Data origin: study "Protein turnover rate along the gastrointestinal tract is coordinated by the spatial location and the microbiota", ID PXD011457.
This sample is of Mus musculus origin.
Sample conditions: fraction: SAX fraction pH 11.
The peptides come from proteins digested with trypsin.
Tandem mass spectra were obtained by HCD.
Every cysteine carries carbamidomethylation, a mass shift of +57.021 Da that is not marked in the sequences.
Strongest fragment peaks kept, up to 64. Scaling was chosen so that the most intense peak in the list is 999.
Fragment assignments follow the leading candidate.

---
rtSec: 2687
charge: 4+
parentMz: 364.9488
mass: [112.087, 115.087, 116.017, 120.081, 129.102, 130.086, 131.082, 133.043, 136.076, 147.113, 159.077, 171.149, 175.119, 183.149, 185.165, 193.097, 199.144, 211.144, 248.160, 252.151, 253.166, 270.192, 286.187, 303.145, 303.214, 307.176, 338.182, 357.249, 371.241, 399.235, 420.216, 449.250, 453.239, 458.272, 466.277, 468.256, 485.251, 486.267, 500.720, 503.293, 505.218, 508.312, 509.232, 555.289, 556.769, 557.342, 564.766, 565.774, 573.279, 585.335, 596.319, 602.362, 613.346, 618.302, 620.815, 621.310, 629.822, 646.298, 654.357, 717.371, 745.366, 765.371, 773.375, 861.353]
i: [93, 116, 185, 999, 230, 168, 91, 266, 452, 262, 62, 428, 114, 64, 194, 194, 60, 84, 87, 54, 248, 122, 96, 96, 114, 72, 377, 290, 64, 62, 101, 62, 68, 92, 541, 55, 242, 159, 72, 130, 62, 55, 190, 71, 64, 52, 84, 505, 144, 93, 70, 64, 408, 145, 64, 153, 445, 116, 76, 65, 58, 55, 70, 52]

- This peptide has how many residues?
  11 residues.

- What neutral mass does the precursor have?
  Take the m/z, subtract 1.00728, multiply what remains by 4, and you get 1455.766 Da.

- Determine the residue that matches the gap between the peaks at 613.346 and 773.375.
  The distance between the peaks is 160.029, which fits the residue mass of cysteine (C) with carbamidomethylation, 160.031.

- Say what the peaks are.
  * 147.113 = y1
* 303.214 = y2
* 466.277 = y3
* 613.346 = y4
* 307.176 = y4^2
* 773.375 = y5
* 573.279 = y8^2
* 629.822 = y9^2
* 420.216 = y9^3
* 453.239 = y10^3
* 199.144 = b2
* 129.102 = y1-H2O
* 130.086 = y1-NH3
* 286.187 = y2-NH3
* 449.250 = y3-NH3
* 596.319 = y4-NH3
* 564.766 = y8-NH3^2
* 620.815 = y9-H2O^2
* 621.310 = y9-NH3^2
* 171.149 = a2
* 270.192 = internal LR
* 399.235 = internal LRE
* 486.267 = internal LRES
* 112.087 = immonium R-NH3
* 120.081 = immonium F
* 133.043 = immonium C(cam)
* 136.076 = immonium Y

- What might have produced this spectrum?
  VVLRESCFYRK [0.99]

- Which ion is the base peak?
  The peak at m/z 120.081 is assigned to immonium F, which represents the immonium ion of phenylalanine.

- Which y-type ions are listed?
  y1, y2, y3, y4, y5, y8, y9 and y10.

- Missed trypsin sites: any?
  It contains 2, located after R4 and R10.